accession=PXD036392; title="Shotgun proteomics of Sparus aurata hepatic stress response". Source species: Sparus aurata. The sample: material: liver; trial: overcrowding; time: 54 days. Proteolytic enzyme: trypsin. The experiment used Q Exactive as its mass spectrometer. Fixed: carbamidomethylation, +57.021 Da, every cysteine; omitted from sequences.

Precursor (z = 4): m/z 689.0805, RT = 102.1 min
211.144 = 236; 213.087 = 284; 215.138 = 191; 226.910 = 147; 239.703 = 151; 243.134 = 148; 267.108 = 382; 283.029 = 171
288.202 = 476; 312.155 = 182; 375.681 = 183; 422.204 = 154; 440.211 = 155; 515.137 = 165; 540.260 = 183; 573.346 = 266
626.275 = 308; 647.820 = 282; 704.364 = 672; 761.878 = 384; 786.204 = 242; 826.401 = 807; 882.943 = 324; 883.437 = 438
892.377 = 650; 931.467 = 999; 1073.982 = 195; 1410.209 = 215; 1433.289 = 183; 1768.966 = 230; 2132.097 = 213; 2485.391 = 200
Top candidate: EHPDVQGEPIEDLYETVNDREIR
ID confidence: 0.90
Modified residues: none | Error: -0.4 ppm | Explained intensity: 69% | Bonds covered: 9 of 22 | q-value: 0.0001 | Source protein: Lectin, mannose-binding, 1 (LMAN1, A0A671VGK8) | Location: 330-352 | Order taken from the database: E1-H2, P3-E8, Y14-D19, R20-E21, I22-R23
Identified fragments:
931.467	y_15 2+
826.401	y_13 2+
704.364	y_11 2+
892.377	b_8
288.202	y_2
761.878	y_12 2+
267.108	b_2
882.943	y_14 2+
626.275	int(PDVQGE)
213.087	int(PD)
647.820	y_10 2+
573.346	y_4
211.144	int(PI)
215.138	int(IE-CO)
312.155	int(PDV)
440.211	int(PDVQ)
243.134	int(IE)